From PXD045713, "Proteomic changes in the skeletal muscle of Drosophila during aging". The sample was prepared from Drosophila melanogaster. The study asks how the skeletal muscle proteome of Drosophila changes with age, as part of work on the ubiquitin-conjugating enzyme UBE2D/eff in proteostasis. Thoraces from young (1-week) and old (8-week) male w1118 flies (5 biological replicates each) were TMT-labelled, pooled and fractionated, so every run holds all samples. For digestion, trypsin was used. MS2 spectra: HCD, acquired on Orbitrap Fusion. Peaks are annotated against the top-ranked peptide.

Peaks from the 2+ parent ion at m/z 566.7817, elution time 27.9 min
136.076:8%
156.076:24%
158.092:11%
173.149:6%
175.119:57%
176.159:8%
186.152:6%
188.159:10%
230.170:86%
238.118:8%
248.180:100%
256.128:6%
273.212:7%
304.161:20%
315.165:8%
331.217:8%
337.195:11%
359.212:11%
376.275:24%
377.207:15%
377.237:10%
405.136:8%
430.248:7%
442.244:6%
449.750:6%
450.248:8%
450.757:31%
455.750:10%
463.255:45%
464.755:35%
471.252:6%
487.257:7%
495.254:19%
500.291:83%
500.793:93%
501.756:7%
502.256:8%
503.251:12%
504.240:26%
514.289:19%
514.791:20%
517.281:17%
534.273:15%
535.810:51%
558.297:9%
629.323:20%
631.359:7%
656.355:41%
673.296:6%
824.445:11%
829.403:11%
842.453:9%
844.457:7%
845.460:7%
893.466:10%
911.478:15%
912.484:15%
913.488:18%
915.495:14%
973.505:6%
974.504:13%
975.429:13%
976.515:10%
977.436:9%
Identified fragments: 175.119 is y1 | 304.161 is y2 | 504.240 is y4 | 377.237 is b1 | 629.323 is b3 | 829.403 is b5 | 158.092 is y1-NH3 | 230.170 is whole tag
Call: (tmt)-FHDAEER
P(correct): 90%
Alternatives: none
Modifications: a TMT 6/10/11-plex tag on the N-terminus | Elemental formula: C46[13C]4H74N13[15N]O16 | Calculated monoisotopic mass: 1131.5512 Da | Precursor mass error: -2.1 ppm | Matched intensity: 19% | Cleavages seen: 4 of 6 | Source protein: LD29322p (Dmel\CG8507, Q9VH64) | Position in protein: 148-154 | Protein's organism: Drosophila melanogaster | Residues the ladder does not order: H2-D3, A4-E5